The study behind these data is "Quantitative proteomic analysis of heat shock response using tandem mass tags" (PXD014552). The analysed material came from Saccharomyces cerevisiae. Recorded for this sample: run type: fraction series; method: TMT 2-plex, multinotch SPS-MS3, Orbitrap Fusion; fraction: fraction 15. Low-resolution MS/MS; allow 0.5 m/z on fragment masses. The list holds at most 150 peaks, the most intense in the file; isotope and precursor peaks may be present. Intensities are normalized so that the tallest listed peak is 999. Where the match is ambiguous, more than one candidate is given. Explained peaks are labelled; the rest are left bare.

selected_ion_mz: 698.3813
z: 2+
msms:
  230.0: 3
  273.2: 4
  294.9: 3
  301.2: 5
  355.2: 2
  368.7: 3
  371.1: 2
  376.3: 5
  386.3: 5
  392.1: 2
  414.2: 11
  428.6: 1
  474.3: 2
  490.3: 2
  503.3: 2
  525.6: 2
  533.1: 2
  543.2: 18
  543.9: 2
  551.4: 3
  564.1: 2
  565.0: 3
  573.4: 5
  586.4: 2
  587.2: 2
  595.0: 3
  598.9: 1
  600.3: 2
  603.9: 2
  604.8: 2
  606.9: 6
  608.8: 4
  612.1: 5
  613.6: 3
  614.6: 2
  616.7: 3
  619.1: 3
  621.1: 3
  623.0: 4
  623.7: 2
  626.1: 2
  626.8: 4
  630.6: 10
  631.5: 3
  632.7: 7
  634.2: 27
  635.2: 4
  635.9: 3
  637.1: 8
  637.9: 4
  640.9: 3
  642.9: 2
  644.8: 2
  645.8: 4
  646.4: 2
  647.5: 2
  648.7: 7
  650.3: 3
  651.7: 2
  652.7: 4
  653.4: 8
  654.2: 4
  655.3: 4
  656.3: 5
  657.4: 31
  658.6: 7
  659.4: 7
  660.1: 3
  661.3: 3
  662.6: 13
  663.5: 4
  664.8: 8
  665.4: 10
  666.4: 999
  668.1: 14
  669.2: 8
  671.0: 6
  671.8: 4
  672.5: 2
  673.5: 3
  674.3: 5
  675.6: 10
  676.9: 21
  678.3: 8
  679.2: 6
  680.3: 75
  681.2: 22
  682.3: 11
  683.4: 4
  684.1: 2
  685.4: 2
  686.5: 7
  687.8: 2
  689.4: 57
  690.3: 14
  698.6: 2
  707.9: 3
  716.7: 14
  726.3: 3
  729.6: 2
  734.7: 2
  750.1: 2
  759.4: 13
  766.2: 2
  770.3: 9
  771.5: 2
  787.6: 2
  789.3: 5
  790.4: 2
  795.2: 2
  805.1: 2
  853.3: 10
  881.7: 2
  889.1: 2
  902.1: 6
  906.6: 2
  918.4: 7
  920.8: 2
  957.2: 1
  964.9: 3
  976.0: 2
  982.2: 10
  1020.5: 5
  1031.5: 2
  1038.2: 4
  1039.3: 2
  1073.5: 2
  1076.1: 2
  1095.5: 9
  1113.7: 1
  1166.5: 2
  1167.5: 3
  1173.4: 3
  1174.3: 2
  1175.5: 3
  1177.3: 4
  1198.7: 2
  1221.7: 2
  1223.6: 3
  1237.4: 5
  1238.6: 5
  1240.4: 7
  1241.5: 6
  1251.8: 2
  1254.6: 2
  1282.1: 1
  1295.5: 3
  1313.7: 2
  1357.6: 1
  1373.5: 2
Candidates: not identified
Measured neutral mass: 1394.748 Da